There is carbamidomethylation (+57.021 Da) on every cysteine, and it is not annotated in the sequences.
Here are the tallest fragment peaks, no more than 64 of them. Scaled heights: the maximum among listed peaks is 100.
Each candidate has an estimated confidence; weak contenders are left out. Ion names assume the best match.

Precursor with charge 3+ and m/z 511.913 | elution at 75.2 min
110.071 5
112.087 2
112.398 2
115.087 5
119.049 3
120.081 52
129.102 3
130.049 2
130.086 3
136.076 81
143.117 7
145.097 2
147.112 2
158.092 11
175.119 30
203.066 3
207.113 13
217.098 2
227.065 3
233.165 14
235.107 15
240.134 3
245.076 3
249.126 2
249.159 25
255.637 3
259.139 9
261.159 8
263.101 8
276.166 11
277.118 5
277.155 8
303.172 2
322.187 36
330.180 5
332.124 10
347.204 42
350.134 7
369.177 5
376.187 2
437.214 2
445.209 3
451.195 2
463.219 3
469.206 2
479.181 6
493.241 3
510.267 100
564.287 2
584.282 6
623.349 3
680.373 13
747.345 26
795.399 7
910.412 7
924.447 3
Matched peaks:
- 175.119: y_1
- 276.166: y_2
- 347.204: y_3
- 510.267: y_4
- 255.637: y_4(2+)
- 623.349: y_5
- 680.373: y_6
- 795.399: y_7
- 924.447: y_8
- 261.159: b_2
- 376.187: b_3
- 463.219: b_4
- 158.092: y_1-17
- 259.139: y_2-17
- 330.180: y_3-17
- 493.241: y_4-17
- 303.172: y_5-18(2+)
- 445.209: b_4-18
- 233.165: a_2
- 203.066: int. DS
- 207.113: int. SF-28
- 217.098: int. SF-18
- 227.065: int. ED-18
- 235.107: int. SF
- 245.076: int. ED
- 249.159: int. IY-28
- 263.101: int. FD
- 277.118: int. FE
- 277.155: int. IY
- 332.124: int. FDS-18
- 350.134: int. FDS
- 112.087: imm(R-17)
- 120.081: imm(F)
- 136.076: imm(Y)
Peptide call: IFDSFEDGIYATR (confidence 99%)
Bond coverage: 11 of 12
Precursor neutral mass: 1532.717 Da
Order taken from the database: I1-F2

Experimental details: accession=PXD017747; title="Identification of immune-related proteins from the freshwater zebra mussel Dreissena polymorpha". The sample material stems from Dreissena polymorpha. Proteolysis: trypsin. The data come from Q Exactive HF.